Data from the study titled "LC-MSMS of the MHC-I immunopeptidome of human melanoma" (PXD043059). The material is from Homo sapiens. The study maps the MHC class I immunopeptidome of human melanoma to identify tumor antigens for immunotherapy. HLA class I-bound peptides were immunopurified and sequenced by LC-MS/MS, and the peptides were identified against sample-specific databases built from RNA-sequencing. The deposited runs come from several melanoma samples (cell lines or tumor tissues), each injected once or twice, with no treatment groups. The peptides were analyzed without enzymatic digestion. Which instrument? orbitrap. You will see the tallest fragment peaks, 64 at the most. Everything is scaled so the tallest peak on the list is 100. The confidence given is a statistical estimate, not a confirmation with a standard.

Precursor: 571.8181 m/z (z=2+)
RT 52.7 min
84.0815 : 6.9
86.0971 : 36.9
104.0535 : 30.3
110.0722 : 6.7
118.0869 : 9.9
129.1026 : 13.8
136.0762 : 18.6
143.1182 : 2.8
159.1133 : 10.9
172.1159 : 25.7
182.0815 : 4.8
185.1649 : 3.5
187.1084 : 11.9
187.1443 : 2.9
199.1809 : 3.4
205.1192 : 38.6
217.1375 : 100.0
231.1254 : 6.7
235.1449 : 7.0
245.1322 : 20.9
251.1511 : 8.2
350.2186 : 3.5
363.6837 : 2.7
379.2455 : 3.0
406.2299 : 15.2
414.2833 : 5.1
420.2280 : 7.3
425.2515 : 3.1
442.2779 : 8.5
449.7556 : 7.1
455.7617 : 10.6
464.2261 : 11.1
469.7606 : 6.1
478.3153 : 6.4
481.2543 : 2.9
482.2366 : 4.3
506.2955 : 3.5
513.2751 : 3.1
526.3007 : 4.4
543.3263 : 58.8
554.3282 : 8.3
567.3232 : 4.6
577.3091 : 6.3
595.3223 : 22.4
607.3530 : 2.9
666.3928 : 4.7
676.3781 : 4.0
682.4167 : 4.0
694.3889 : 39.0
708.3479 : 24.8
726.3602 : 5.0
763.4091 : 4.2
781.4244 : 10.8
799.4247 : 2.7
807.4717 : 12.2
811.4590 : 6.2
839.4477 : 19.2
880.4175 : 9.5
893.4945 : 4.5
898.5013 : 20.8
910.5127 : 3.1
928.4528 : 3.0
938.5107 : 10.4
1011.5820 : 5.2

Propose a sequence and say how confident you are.
#1 MLSEKHLVSV, firm, 99%

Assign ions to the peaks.
84.0815 = immonium K-NH3, 86.0971 = immonium L/I, 104.0535 = immonium M, 110.0722 = immonium H, 118.0869 = y1, 187.1084 = y2-H2O, 205.1192 = y2, 217.1375 = a2, 245.1322 = b2, 251.1511 = internal-HL, 350.2186 = internal-HLV, 363.6837 = b6++, 379.2455 = internal-KHL, 406.2299 = y7++, 420.2280 = b7++, 449.7556 = y8++, 469.7606 = b8++, 478.3153 = internal-KHLV, 482.2366 = internal-SEKH, 506.2955 = y9++, 513.2751 = b9++, 554.3282 = y5, 682.4167 = y6, 708.3479 = b6-H2O, 726.3602 = b6, 811.4590 = y7, 839.4477 = b7, 898.5013 = y8, 910.5127 = a8, 938.5107 = b8, 1011.5820 = y9

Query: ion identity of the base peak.
m/z: 217.1375 | Ion: a2 | Description: the first 2 residues (ML), charge 1+, minus CO

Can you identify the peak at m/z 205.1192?
Identity of m/z 205.1192: y2 - the last 2 residues (SV), charge 1+.

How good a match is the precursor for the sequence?
That is an error of +4.5 ppm, since the calculated m/z is 571.8155.

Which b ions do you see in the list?
b2, b6, b7, b8 and b9.